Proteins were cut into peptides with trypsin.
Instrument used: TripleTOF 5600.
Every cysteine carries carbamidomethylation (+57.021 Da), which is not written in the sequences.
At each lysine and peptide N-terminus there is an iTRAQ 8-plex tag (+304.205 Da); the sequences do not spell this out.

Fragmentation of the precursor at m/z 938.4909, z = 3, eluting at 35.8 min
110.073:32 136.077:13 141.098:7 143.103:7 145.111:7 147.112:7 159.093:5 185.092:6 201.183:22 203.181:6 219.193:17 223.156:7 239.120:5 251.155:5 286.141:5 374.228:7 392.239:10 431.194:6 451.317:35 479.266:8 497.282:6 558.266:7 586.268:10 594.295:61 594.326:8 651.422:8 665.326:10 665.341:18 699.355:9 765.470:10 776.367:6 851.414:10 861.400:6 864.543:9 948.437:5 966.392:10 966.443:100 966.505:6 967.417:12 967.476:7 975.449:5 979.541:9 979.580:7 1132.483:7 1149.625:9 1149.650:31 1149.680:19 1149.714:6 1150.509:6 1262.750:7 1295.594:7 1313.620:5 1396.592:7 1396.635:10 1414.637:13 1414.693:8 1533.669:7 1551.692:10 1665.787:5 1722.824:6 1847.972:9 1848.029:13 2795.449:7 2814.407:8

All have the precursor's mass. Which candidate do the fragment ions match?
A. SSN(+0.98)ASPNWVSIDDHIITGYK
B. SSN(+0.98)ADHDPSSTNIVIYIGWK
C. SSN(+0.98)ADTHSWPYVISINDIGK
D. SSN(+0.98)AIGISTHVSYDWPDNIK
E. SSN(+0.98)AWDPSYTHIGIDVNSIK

SSN(+0.98)AWDPSYTHIGIDVNSIK, listed as E. The b and y ions that match come to 4 for A, 4 for B, 7 for C, 4 for D and 19 for E.

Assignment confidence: very strong
Assignments: 110.073 [H immonium]; 136.077 [Y immonium]; 159.093 [W immonium]; 185.092 [int. PS]; 286.141 [int. GID]; 392.239 [b1]; 451.317 [y1]; 594.295 [b3]; 651.422 [y3]; 665.341 [b4]; 765.470 [y4]; 776.367 [b11++]; 851.414 [b5]; 861.400 [b13++]; 864.543 [y5]; 948.437 [b6-H2O]; 966.443 [b6]; 975.449 [b15++]; 979.580 [y6]; 1149.680 [y8]; 1262.750 [y9]; 1295.594 [b9-H2O]; 1313.620 [b9]; 1396.635 [b10-H2O]; 1414.637 [b10]; 1533.669 [b11-H2O]; 1551.692 [b11]; 1848.029 [y14]